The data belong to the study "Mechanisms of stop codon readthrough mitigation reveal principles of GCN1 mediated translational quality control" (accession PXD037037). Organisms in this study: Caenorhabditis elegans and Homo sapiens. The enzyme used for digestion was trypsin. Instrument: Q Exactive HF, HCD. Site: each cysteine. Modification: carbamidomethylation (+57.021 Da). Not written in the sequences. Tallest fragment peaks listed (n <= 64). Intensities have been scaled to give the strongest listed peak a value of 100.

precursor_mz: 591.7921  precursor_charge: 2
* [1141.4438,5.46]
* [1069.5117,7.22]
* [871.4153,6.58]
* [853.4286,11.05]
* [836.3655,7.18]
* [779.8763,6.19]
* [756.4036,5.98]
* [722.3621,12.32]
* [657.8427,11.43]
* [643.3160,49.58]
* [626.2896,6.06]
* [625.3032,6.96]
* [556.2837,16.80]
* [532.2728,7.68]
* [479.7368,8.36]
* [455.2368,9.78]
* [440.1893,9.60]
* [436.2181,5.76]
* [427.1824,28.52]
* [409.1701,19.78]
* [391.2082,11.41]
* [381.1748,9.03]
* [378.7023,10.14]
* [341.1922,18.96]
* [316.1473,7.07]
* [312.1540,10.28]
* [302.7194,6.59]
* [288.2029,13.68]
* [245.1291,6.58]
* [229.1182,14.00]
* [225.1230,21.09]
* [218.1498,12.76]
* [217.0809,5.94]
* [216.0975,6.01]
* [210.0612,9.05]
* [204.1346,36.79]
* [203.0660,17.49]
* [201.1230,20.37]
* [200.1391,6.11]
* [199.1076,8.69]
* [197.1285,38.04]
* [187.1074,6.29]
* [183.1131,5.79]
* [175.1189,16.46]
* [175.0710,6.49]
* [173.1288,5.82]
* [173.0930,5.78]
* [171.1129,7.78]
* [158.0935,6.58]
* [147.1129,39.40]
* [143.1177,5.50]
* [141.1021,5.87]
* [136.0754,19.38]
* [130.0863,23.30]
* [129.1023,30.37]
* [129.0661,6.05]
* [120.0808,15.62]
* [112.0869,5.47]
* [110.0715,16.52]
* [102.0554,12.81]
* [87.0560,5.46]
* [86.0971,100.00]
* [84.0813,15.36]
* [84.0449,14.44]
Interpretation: [Gln->pyro-Glu]-QLSDLSTNHGK
Assignment confidence: confident
Calculated mass: 1181.5677 Da | Precursor error: +1.7 ppm | Bonds covered: 9 of 10 | Protein match: Nuclear Pore complex Protein (npp-9, Q86G90) | Protein positions: 61-71 | Taxon: Caenorhabditis elegans | Precursor neutral mass: 1181.570 Da
Fragment assignments:
* 147.1129 = y1
* 204.1346 = y2
* 341.1922 = y3
* 455.2368 = y4
* 556.2837 = y5
* 643.3160 = y6
* 756.4036 = y7
* 378.7023 = y7²⁺
* 871.4153 = y8
* 436.2181 = y8²⁺
* 479.7368 = y9²⁺
* 225.1230 = b2
* 312.1540 = b3
* 427.1824 = b4
* 129.1023 = y1-H2O
* 130.0863 = y1-NH3
* 187.1074 = y2-NH3
* 625.3032 = y6-H2O
* 626.2896 = y6-NH3
* 853.4286 = y8-H2O
* 409.1701 = b4-H2O
* 84.0449 = a1
* 197.1285 = a2
* 173.1288 = internal LS-CO
* 175.0710 = internal SD-CO
* 183.1131 = internal LS-H2O
* 201.1230 = internal LS
* 203.0660 = internal SD
* 216.0975 = internal TN
* 229.1182 = internal DL
* 440.1893 = internal STNH
* 84.0813 = Imm-K-NH3
* 86.0971 = Imm-L/I
* 87.0560 = Imm-N
* 110.0715 = Imm-H